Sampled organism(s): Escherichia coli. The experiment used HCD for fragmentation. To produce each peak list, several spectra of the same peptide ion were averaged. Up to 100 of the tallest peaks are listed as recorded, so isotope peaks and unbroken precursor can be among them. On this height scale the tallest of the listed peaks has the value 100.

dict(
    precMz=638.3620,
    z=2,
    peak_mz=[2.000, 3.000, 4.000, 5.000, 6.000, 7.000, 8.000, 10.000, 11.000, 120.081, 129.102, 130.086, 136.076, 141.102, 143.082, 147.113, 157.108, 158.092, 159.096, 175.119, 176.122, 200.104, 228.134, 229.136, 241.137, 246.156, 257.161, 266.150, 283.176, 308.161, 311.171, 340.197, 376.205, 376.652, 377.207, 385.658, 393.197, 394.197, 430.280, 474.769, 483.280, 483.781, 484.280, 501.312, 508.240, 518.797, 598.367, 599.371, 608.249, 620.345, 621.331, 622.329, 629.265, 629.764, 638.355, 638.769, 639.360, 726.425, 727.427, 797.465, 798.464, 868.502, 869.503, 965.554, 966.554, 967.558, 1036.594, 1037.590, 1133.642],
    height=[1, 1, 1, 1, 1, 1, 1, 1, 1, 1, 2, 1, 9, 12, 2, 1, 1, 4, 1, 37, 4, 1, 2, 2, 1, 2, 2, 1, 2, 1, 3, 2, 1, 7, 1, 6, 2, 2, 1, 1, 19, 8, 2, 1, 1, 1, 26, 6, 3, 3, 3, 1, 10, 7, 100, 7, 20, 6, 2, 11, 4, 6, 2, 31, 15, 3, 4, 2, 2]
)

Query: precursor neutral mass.
Take the m/z, subtract 1.00728, multiply what remains by 2, and you get 1274.709 Da.

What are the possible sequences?
AAPAPAAQPALAAR - 0.99

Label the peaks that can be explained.
175.119 → y1
246.156 → y2
430.280 → y4
501.312 → y5
598.367 → y6
726.425 → y7
797.465 → y8
868.502 → y9
965.554 → y10
483.280 → y10^2+
1036.594 → y11
518.797 → y11^2+
1133.642 → y12
143.082 → b2
311.171 → b4
157.108 → y1-H2O
158.092 → y1-NH3
474.769 → y10-NH3^2+
283.176 → a4
638.355 → precursor^2+
200.104 → int AQ
266.150 → int PAP
159.096 → y1-NH3 isotope
176.122 → y1 isotope
483.781 → y10^2+ isotope
484.280 → y10^2+ 2nd isotope
599.371 → y6 isotope
727.427 → y7 isotope
798.464 → y8 isotope
869.503 → y9 isotope
966.554 → y10 isotope
967.558 → y10 2nd isotope
1037.590 → y11 isotope

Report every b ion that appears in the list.
b2 and b4.

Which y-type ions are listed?
y1, y2, y4, y5, y6, y7, y8, y9, y10, y11 and y12.

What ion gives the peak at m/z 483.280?
That peak, m/z 483.280, is y10^2+: the last 10 residues (PAAQPALAAR), charge 2+.